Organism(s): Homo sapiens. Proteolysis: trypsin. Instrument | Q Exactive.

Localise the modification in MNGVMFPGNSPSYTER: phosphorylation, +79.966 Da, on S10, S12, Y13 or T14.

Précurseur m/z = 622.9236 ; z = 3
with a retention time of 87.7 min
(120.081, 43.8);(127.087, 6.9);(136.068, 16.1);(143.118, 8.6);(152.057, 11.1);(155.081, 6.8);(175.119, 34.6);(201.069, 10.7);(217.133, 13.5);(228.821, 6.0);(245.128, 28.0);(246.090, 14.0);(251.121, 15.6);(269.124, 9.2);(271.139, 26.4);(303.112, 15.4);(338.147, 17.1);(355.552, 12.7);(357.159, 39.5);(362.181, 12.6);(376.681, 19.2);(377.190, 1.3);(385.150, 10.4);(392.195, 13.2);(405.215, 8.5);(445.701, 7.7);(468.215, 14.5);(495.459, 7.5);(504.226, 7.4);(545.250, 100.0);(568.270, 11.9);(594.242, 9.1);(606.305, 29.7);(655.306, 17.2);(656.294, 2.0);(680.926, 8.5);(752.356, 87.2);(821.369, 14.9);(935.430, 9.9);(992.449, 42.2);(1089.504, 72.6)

Site = S10; peptide = MNGVMFPGNS(ph)PSYTER. Ion(s) y6++ at 376.681, y5 at 655.306 and y6 at 752.356: match for S10, no match for S12. The modification must be on S10, not on Y13, to fit y6++ at 376.681, y5 at 655.306 and y6 at 752.356. Take y6++ at 376.681, y5 at 655.306 and y6 at 752.356: this evidence fits S10 and not T14.

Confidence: firm
Annotated peaks:
175.119 y1
405.215 y3
568.270 y4
655.306 y5
752.356 y6
376.681 y6++
594.242 y10++
246.090 b2
303.112 b3
821.369 y7-H3PO4
935.430 y8-H3PO4
468.215 y8-H3PO4++
992.449 y9-H3PO4
1089.504 y10-H3PO4
545.250 y10-H3PO4++
385.150 b4-NH3
127.087 int(PG-CO)
155.081 int(PG)
217.133 int(FP-CO)
245.128 int(FP)
269.124 int(PGN)
271.139 int(NGV)
120.081 imm F